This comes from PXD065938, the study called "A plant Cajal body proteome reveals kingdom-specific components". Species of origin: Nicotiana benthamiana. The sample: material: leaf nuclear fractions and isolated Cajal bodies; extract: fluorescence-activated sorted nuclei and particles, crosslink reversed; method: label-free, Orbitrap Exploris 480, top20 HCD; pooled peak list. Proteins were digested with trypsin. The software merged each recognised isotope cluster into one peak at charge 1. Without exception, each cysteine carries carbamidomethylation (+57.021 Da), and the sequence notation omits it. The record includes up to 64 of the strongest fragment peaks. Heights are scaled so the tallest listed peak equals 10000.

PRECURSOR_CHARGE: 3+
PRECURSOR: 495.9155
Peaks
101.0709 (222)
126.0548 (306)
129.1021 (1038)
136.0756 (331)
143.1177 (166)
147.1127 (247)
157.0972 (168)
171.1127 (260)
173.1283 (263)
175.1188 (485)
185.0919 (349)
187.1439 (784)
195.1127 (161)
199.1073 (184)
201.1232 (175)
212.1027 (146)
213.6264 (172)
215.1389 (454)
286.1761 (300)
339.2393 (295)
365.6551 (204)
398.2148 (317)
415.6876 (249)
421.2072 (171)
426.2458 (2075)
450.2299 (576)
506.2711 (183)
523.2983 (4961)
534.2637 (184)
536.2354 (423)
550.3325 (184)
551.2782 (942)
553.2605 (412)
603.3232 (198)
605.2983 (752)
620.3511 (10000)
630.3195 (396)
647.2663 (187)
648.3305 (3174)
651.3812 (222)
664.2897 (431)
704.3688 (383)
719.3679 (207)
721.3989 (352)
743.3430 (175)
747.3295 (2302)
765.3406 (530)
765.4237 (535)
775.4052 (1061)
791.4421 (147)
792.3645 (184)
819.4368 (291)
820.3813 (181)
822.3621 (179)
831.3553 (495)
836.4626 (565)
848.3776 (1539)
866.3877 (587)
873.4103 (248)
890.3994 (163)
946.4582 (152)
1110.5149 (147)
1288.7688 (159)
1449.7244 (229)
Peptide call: KYEDQTTPPPGPR
Probability: 0.99
Modified residues: none; Precursor error: -0.9 ppm; Explained intensity: 60%; Bond coverage: 8 of 12; Neutral mass: 1484.725 Da
Identified fragments: {"101.0709": "imm(Q)", "136.0756": "imm(Y)", "171.1127": "internal TP-CO", "175.1188": "y1", "195.1127": "internal PP", "199.1073": "internal TP", "213.6264": "y4²⁺", "421.2072": "b3", "426.2458": "y4", "506.2711": "y5-NH3", "523.2983": "y5", "536.2354": "b4", "603.3232": "y6-NH3", "620.3511": "y6", "647.2663": "b5-NH3", "664.2897": "b5", "704.3688": "y7-NH3", "721.3989": "y7", "747.3295": "b6-H2O", "765.3406": "b6", "848.3776": "b7-H2O", "866.3877": "b7"}